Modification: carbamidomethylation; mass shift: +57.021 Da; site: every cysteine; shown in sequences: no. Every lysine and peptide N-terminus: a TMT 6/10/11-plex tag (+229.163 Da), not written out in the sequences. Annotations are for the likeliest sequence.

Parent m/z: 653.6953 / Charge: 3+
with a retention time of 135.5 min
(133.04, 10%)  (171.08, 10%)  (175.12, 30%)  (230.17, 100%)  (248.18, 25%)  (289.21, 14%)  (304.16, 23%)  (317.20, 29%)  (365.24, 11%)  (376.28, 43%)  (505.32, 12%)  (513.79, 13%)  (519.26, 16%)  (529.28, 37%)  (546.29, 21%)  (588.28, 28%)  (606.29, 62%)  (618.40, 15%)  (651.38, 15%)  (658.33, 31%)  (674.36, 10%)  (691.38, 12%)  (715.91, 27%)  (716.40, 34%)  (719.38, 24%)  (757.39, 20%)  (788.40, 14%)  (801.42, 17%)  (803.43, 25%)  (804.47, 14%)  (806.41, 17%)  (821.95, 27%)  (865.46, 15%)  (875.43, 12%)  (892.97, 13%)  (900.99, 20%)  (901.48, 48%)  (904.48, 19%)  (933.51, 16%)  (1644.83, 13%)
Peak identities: 376.28 y1, 505.32 y2, 618.40 y3, 804.47 y5, 933.51 y6, 651.38 y9²⁺, 715.91 y10²⁺, 821.95 y12²⁺, 317.20 b1, 529.28 b3, 658.33 b4, 757.39 b5, 513.79 b7²⁺, 719.38 b11-NH3²⁺, 289.21 a1, 230.17 tag ion
Interpretation: SPDEVLREGELEK
Probability: 99%
Mods: only the fixed ones; Formula: C79[13C]8H145N19[15N]2O29; Theoretical neutral mass: 1958.0726 Da; Intensity explained: 46%; Backbone bonds with an ion: 9 of 12; Order not fixed by the main ion series: P2-D3, L6-R7, G9-E10

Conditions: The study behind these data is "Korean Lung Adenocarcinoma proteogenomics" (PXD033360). The sample was prepared from Homo sapiens. Cryo-pulverized tissue lysed in 8 M urea, reduced, alkylated, LysC/trypsin digested, TMT 10-plex labelled, high-pH reversed-phase fractionated (24 fractions), nanoLC C18 50 cm, 180 min gradient, Q Exactive DDA HCD. The sample: material: lung tissue; clinical group: never-smoker lung adenocarcinoma without EGFR or ALK alteration; extract: tryptic peptides, high-pH reversed-phase fraction, global proteome; fraction: 18. The sample was digested using trypsin. Mass spectrometer: Q Exactive. Fragmentation method: HCD.